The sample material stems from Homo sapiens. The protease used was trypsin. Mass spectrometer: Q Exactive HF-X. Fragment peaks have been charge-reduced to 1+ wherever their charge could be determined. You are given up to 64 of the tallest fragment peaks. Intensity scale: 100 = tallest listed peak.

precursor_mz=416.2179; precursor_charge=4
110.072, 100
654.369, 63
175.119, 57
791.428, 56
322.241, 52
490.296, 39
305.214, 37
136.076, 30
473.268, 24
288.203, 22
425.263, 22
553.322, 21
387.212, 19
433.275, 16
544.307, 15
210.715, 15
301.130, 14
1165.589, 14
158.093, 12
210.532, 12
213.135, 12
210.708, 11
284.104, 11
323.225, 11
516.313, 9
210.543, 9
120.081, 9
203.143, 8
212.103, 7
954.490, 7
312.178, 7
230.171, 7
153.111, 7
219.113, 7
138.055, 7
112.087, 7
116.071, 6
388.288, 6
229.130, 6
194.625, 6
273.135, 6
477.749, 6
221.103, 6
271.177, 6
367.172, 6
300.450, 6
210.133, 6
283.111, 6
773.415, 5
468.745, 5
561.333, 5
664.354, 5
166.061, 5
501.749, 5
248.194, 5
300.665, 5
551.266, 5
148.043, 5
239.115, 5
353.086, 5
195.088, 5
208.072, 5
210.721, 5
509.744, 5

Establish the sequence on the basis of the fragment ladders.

Taking the precursor at m/z 416.2179 with its charge of 4+, we get a neutral mass of 1660.842 Da.

For the y series, read from the C-terminus and start from water plus a proton (19.018):
y1 175.119: +156.101 = R
y2 288.203: +113.084 = L/I
y3 425.263: +137.060 = H
y4 553.322: +128.059 = Q
y5 654.369: +101.047 = T
y6 791.428: +137.059 = H
y7 954.490: +163.062 = Y
From the final y ion to the whole peptide (MH+): 707.36 = a stretch of undetermined residues

We read the b series from the N-terminus, starting from a proton (1.007):
b1 433.275: +432.268 = Q with the terminal +304.21
b2 490.296: +57.021 = G
b3 561.333: +71.037 = A

From b 561.333, y 954.490 and the neutral mass: 147.03 = M(+15.99)

Record: peptide [TMTpro]-QGAM[Oxidation]YHTQHLR, matched; mass 1660.843 Da, calculated. Note that the steps do not separate L from I.

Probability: 99%
Identified fragments: imm(H) at 110.072 | imm(R-NH3) at 112.087 | imm(Y) at 136.076 | y1-NH3 at 158.093 | y1 at 175.119 | y3(2+) at 213.135 | int(HT-H2O) at 221.103 | int(HT) at 239.115 | y2-NH3 at 271.177 | int(YH-CO) at 273.135 | y2 at 288.203 | int(YH) at 301.130 | cleaved tag at 305.214 | int(HTQ) at 367.172 | y6-H2O(2+) at 387.212 | y3 at 425.263 | b1 at 433.275 | y7-H2O(2+) at 468.745 | b2-NH3 at 473.268 | y7(2+) at 477.749 | b2 at 490.296 | b3-NH3 at 544.307 | y8(2+) at 551.266 | y4 at 553.322 | b3 at 561.333 | y5 at 654.369 | y6-H2O at 773.415 | y6 at 791.428 | y7 at 954.490 | y10-CH4SO at 1165.589